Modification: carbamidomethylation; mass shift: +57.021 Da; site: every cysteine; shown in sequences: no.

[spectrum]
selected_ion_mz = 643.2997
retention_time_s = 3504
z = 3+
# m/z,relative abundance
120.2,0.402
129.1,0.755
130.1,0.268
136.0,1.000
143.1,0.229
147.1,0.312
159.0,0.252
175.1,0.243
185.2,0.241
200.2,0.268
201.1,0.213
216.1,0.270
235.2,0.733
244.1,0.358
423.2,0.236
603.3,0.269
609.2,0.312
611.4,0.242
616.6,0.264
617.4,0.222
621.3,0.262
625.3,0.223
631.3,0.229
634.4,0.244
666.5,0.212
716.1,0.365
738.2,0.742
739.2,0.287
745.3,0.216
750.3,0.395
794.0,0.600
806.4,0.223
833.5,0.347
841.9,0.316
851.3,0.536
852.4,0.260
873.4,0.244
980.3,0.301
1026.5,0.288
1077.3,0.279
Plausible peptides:
1. YVDKDEPTEIEDAFEK 0.99
Mods: none; Calculated mass: 1926.8735 Da; Mass error: +2.0 ppm; Matched intensity: 54%; Backbone bonds with an ion: 9 of 15; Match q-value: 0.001; Organism: Exaiptasia diaphana
Peaks accounted for: immonium F = 120.2; y1-H2O = 129.1; immonium Y = 136.0; y1 = 147.1; a2 = 235.2; y3 = 423.2; b5-H2O = 603.3; y5 = 609.2; b5 = 621.3; y6 = 738.2; y6 13C = 739.2; b6 = 750.3; y14²⁺ = 833.5; y7 = 851.3; y7 13C = 852.4; y8 = 980.3; b9 = 1077.3

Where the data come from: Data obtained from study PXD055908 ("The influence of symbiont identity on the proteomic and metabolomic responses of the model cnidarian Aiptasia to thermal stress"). The sample is from Exaiptasia diaphana. Experimental condition: material: host tissue fraction (symbionts removed). The protease used was trypsin. Spectra were recorded on Orbitrap Fusion Lumos using HCD fragmentation. Low-resolution MS/MS; allow 0.5 m/z on fragment masses.